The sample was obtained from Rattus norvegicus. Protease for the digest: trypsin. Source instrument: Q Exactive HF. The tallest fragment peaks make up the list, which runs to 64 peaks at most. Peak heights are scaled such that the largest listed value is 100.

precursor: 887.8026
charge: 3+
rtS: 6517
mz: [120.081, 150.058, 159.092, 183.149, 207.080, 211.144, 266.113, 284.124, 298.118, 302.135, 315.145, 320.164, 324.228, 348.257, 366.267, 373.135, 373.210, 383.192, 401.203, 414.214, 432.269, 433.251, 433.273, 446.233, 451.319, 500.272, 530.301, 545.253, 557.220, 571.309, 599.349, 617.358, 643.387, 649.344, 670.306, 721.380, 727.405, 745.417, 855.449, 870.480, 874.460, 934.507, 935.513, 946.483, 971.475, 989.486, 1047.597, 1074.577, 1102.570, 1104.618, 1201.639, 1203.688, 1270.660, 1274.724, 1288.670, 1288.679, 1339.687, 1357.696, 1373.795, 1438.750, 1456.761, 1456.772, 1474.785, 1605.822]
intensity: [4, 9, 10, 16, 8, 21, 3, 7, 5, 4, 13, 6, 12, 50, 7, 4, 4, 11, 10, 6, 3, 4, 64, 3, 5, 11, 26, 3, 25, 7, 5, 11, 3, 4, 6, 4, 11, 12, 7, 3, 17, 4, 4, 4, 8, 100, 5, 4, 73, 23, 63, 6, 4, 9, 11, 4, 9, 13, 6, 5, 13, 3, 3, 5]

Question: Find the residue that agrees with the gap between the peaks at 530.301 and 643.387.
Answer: The spacing comes out at 113.086. That corresponds to leucine or isoleucine (L/I), residue mass 113.084.

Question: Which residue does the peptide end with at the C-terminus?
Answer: Residue: methionine (M).

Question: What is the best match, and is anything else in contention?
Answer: [TMTpro]-QPSQEDLVSSVMVWQIPLLGM 0.99

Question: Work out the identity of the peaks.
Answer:
150.058 → y1
159.092 → immonium W
183.149 → int. IP-28
207.080 → y2
211.144 → int. IP
315.145 → int. WQ
320.164 → y3
324.228 → int. IPL
373.135 → int. QED
373.210 → int. VSSV
414.214 → int. VWQ
433.251 → y4
433.273 → b1
530.301 → y5
545.253 → int. MVWQ
557.220 → int. PSQED
599.349 → b3-18
617.358 → b3
643.387 → y6
670.306 → int. PSQEDL
727.405 → b4-18
745.417 → b4
874.460 → b5
971.475 → b6-18
989.486 → b6
1074.577 → a7
1102.570 → b7
1201.639 → b8
1270.660 → b9-18
1288.670 → b9
1357.696 → b10-18
1456.761 → b11-18
1605.822 → b12